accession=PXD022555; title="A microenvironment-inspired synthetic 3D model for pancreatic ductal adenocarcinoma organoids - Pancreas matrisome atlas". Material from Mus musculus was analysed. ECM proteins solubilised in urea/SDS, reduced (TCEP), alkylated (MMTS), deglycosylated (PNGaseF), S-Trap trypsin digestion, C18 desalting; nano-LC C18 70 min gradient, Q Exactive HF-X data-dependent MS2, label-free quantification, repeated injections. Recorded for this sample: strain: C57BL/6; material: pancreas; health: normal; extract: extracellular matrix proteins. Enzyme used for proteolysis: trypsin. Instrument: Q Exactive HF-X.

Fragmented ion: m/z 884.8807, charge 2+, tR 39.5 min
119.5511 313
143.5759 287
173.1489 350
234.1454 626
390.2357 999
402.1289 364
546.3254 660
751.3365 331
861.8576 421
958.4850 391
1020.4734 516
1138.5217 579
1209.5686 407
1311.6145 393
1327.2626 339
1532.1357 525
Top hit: GDNGDTAC(+45.99)SNEIGVGVSK 90%
Mods: methylthio (MMTS) blocking on C8
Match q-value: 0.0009
Protein match: Fibrillin-1 (Fbn1, Q61554)
Residues: 1544-1561
Taxon: Mus musculus
Measured neutral mass: 1767.747 Da
Residues whose order the peaks leave open: G1-T6, C8-I12, G13-V14, G15-V16, S17-K18
Ions assigned: y2+ (234.1454), y4+ (390.2357), int. DNGD (402.1289), y6+ (546.3254), y11+ (1138.5217), y12+ (1209.5686)